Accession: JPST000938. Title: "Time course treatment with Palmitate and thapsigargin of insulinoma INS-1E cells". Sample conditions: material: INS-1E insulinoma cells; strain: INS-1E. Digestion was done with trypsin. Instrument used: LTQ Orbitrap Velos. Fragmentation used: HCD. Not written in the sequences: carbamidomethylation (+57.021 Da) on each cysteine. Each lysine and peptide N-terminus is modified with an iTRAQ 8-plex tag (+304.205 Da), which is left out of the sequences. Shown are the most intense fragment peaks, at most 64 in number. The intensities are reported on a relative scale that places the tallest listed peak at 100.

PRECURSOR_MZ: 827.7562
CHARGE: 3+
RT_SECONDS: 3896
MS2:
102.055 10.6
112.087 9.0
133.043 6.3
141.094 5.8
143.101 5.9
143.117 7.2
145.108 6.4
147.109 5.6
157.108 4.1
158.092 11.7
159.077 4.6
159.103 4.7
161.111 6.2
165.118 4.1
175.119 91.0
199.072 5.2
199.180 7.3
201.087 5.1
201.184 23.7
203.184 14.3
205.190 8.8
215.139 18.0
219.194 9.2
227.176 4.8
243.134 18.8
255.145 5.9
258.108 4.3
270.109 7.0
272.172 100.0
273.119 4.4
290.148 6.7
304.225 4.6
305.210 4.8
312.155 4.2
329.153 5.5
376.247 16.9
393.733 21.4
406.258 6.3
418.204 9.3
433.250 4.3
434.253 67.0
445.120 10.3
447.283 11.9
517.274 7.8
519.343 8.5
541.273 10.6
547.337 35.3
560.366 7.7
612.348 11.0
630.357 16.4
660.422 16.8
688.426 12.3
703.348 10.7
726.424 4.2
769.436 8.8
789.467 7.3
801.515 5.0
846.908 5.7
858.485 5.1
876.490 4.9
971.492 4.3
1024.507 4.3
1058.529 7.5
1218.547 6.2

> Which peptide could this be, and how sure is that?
{"ELIESAEGICSSDRLVQDR": "confident"}

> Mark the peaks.
175.119 is y1; 290.148 is y2; 418.204 is y3; 517.274 is y4; 630.357 is y5; 393.733 is y6^2+; 703.348 is y12^2+; 846.908 is y15^2+; 1024.507 is y18^2+; 434.253 is b1; 547.337 is b2; 660.422 is b3; 789.467 is b4; 876.490 is b5; 157.108 is y1-H2O; 158.092 is y1-NH3; 273.119 is y2-NH3; 612.348 is y5-H2O; 769.436 is y6-NH3; 971.492 is y8-NH3; 1218.547 is y10-NH3; 858.485 is b5-H2O; 406.258 is a1; 519.343 is a2; 159.077 is internal-SA; 199.180 is internal-LI-CO; 201.087 is internal-AE; 215.139 is internal-IE-CO; 227.176 is internal-LI; 243.134 is internal-IE; 258.108 is internal-AEG; 102.055 is imm E; 112.087 is imm R-NH3; 133.043 is imm C(cam); 305.210 is tag ion

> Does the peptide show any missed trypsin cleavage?
No cut occurred after R14, so the count is 1.

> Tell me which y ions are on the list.
y1, y2, y3, y4, y5, y6, y12, y15 and y18.